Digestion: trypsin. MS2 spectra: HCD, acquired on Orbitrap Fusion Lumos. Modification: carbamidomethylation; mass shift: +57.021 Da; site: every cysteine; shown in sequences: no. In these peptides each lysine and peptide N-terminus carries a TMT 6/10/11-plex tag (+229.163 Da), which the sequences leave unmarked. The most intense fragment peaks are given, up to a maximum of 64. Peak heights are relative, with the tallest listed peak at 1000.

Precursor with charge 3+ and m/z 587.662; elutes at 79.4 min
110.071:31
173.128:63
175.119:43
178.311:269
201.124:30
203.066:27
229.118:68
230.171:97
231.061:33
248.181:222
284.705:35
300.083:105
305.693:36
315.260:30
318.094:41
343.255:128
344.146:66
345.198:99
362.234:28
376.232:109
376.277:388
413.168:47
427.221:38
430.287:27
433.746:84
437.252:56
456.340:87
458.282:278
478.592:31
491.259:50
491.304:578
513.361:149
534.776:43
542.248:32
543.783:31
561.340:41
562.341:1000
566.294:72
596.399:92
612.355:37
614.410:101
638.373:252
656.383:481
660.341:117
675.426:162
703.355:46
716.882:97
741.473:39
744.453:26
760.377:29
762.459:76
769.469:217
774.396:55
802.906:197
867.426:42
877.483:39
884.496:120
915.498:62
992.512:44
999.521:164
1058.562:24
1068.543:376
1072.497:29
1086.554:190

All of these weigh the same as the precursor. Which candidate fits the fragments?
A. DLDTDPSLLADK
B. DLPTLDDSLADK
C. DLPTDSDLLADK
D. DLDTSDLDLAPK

B
In terms of matched b and y ions, the counts are 7 for A, 14 for B, 8 for C and 3 for D.

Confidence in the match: 99%
Peaks accounted for:
| m/z | ion |
|---|---|
| 376.277 | y1+ |
| 491.304 | y2+ |
| 562.341 | y3+ |
| 675.426 | y4+ |
| 762.459 | y5+ |
| 877.483 | y6+ |
| 992.512 | y7+ |
| 345.198 | b1+ |
| 458.282 | b2+ |
| 656.383 | b4+ |
| 769.469 | b5+ |
| 884.496 | b6+ |
| 999.521 | b7+ |
| 1086.554 | b8+ |
| 744.453 | y5-H2O+ |
| 638.373 | b4-H2O+ |
| 1068.543 | b8-H2O+ |
| 430.287 | a2+ |
| 741.473 | a5+ |
| 1058.562 | a8+ |
| 173.128 | internal SL-CO |
| 201.124 | internal SL |
| 203.066 | internal DS |
| 229.118 | internal LD |
| 231.061 | internal DD |
| 300.083 | internal DDS-H2O |
| 318.094 | internal DDS |
| 344.146 | internal LDD |
| 427.221 | internal PTLD |
| 542.248 | internal PTLDD |
| 230.171 | intact tag |